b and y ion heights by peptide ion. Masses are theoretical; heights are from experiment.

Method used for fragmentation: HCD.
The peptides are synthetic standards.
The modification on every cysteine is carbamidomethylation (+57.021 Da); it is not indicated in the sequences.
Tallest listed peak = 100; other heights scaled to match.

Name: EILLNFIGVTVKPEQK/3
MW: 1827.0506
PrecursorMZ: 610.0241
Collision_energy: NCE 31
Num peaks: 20
147.113 14 y1
243.134 43 b2
275.171 4 y2
356.218 12 b3
415.243 8 y7(2+)
493.287 25 y9(2+)
501.267 64 y4
549.830 35 y10(2+)
583.345 5 b5
623.364 31 y11(2+)
629.362 22 y5
680.385 58 y12(2+)
728.430 20 y6
736.927 32 y13(2+)
793.469 27 y14(2+)
829.478 53 y7
928.546 14 y8
985.568 100 y9
1098.652 32 y10
1245.720 4 y11

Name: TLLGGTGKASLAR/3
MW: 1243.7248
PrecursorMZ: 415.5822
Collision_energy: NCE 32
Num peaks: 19
175.119 16 y1
215.139 35 b2
246.156 5 y2
323.206 6 y6(2+)
351.716 12 y7(2+)
359.240 6 y3
402.240 14 y8(2+)
430.751 23 y9(2+)
446.272 31 y4
459.262 100 y10(2+)
500.295 2 b11(2+)
515.804 72 y11(2+)
517.309 75 y5
572.346 3 y12(2+)
645.404 15 y6
702.426 36 y7
803.473 6 y8
860.495 8 y9
917.516 19 y10

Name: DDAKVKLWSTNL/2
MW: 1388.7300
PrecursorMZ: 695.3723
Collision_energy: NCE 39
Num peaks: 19
132.102 17 y1
231.061 100 b2
246.145 44 y2
302.098 25 b3
329.182 4 b6(2+)
347.193 8 y3
430.193 29 b4
434.225 3 y4
478.764 7 b8(2+)
522.280 3 b9(2+)
529.262 82 b5
572.803 5 b10(2+)
657.357 11 b6
770.441 27 b7
861.483 9 y7
956.520 7 b8
960.551 5 y8
1043.552 4 b9
1144.600 3 b10

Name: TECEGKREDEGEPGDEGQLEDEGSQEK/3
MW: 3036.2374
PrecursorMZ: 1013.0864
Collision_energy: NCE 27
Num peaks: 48
147.113 6 y1
231.098 6 b2
276.155 5 y2
391.128 4 b3
491.246 3 y4
495.719 2 b8(2+)
520.171 3 b4
548.267 11 y5
553.233 11 b9(2+)
617.754 5 b10(2+)
646.265 2 b11(2+)
677.310 15 y6
705.287 2 b6
710.786 46 b12(2+)
759.312 5 b13(2+)
787.823 5 b14(2+)
792.337 13 y7
809.347 100 y15(2+)
845.336 36 b15(2+)
861.388 2 b7
902.379 3 y17(2+)
909.858 17 b16(2+)
921.380 20 y8
938.369 4 b17(2+)
966.901 5 y18(2+)
990.431 2 b8
1002.398 21 b18(2+)
1034.464 19 y9
1058.940 13 b19(2+)
1105.458 7 b9
1123.461 10 b20(2+)
1162.522 4 y10
1166.986 4 y21(2+)
1180.975 16 b21(2+)
1219.544 16 y11
1234.500 2 b10
1245.496 5 b22(2+)
1259.544 9 y23(2+)
1274.007 2 b23(2+)
1324.066 2 y24(2+)
1348.586 13 y12
1404.081 3 y25(2+)
1420.564 38 b12
1446.073 4 b26(2+)
1463.613 3 y13
1520.635 2 y14
1617.688 17 y15
1803.751 2 y17